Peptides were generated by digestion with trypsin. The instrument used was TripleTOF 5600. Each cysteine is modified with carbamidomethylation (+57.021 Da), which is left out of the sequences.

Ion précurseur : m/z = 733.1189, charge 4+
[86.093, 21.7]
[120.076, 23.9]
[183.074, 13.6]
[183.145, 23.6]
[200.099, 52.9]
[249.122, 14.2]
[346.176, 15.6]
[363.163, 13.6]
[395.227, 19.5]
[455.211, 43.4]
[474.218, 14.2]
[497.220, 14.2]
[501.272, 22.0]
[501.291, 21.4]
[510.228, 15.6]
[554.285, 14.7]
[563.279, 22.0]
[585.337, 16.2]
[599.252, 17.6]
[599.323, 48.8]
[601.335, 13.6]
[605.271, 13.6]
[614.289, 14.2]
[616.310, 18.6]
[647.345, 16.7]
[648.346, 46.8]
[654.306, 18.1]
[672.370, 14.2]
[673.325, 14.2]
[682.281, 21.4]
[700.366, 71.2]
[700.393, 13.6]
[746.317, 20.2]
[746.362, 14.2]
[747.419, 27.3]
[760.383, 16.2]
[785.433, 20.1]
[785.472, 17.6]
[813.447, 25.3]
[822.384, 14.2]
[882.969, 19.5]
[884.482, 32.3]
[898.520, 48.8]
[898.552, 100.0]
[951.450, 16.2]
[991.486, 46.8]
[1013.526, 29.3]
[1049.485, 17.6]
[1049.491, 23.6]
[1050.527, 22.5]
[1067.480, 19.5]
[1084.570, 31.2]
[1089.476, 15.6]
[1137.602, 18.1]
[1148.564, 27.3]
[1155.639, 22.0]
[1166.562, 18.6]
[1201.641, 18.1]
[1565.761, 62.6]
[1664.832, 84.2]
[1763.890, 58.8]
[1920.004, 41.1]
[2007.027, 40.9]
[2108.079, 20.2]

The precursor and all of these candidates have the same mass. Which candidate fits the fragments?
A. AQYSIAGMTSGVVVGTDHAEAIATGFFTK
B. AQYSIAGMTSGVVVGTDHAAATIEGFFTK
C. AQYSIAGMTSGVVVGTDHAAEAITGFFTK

C, which is AQYSIAGMTSGVVVGTDHAAEAITGFFTK.

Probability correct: 0.99
Peak identities: 183.074 b2-NH3, 200.099 b2, 249.122 internal FT, 363.163 b3, 395.227 y3, 563.279 b5, 599.323 y5, 616.310 b6-H2O, 673.325 b7-H2O, 700.366 y6, 746.362 y14-NH3(2+), 813.447 y7, 822.384 b8, 884.482 y8, 1013.526 y9, 1049.485 b11-H2O, 1067.480 b11, 1084.570 y10, 1137.602 y11-H2O, 1148.564 y23(2+), 1166.562 b12, 1565.761 y15, 1664.832 y16, 1763.890 y17, 1920.004 y19, 2007.027 y20, 2108.079 y21